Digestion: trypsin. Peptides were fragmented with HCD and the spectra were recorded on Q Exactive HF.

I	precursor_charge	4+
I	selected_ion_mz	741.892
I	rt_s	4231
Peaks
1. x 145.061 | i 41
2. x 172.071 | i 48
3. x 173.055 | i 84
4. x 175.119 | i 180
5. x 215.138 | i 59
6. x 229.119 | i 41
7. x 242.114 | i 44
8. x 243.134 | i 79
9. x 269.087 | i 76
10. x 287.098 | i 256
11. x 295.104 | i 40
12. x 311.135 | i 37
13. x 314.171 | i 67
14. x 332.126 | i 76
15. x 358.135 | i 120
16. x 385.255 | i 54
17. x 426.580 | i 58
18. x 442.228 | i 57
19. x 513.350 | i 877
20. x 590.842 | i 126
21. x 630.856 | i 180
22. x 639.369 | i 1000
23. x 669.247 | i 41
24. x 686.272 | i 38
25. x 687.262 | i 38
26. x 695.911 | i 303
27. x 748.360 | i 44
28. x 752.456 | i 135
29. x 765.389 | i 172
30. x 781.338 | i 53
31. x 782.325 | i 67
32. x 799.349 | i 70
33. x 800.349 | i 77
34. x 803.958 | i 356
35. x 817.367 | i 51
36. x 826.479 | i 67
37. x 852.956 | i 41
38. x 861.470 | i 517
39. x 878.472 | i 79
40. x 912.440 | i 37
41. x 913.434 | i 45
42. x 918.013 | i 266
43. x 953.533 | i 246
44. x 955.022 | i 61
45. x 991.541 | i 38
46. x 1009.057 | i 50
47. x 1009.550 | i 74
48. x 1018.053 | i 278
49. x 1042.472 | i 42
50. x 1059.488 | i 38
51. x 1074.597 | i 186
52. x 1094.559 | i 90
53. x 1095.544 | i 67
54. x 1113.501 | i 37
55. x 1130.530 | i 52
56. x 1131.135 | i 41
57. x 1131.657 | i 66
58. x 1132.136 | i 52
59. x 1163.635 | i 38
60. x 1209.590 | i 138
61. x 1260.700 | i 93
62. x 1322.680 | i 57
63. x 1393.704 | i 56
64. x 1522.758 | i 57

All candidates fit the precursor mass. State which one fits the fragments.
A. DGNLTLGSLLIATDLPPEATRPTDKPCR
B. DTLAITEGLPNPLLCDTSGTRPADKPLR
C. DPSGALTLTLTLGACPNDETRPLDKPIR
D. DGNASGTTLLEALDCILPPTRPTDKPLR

D: DGNASGTTLLEALDCILPPTRPTDKPLR. How many b and y ions does each candidate match? 3 for A, 3 for B, 3 for C and 23 for D.

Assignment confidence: confident, 99%
Explained peaks:
mz,ion
639.369,y11(2+)
513.350,y4
861.470,y15(2+)
803.958,y14(2+)
695.911,y12(2+)
1018.053,y18(2+)
918.013,y16(2+)
287.098,b3
953.533,y17(2+)
1074.597,y19(2+)
630.856,y11-NH3(2+)
175.119,y1
752.456,y13(2+)
590.842,y10(2+)
358.135,b4
1260.700,y23(2+)
173.055,b2
243.134,internal LE
269.087,b3-H2O
332.126,internal LDC
1009.550,y18-H2O(2+) iso1
826.479,y7
314.171,internal LEA
215.138,internal TL
426.580,y11(3+)
442.228,internal PTDK
385.255,y3
1130.530,b12
817.367,b9
1009.057,y18-H2O(2+)
172.071,internal GN
1042.472,b11-NH3
229.119,internal LD
145.061,a2
1131.135,y20(2+)
852.956,y15-NH3(2+)
1059.488,b11
687.262,b8-NH3
686.272,b8-H2O
912.440,b10-H2O
1113.501,b12-NH3